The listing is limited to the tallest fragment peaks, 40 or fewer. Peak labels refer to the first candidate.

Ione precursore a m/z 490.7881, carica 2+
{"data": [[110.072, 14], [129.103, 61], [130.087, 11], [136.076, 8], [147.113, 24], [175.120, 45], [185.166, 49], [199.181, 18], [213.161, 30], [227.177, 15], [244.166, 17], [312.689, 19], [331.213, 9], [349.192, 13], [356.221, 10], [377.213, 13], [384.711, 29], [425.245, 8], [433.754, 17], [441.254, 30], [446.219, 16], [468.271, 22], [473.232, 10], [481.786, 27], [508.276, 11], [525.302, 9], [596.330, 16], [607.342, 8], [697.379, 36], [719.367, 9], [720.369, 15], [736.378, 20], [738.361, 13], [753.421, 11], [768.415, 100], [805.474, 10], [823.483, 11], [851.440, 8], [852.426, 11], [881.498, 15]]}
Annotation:
y1 +R: 175.120
y3 +GV: 331.213
y4 +H: 468.271
y5 +Q: 596.330
y6 +T: 697.379
y6^2: 349.192
y7 +A: 768.415
y7^2: 384.711
y8 +L: 881.498
y8^2: 441.254
b2 +VL: 213.161
a2: 185.166
p-18^2: 481.786
imm. H: 110.072
Proposed sequence: VLATQHGVR (0.99)
PTMs: none | Intensity explained: 53% | Bond coverage: 7 of 8 | Protein match: Flagellar synthesis regulator FleN, putative (DVU_1863, Q72AX7) | Residues: 163-171

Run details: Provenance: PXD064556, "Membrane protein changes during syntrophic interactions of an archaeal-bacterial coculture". Species in the dataset: Nitratidesulfovibrio vulgaris str. Hildenborough and Methanococcus maripaludis S2. Conditions of this sample: material: whole cells; medium: CCMA medium, anaerobic, 37 °C; time: stationary phase. Protein cleavage by trypsin. Which instrument and fragmentation? Orbitrap Exploris 480 and HCD.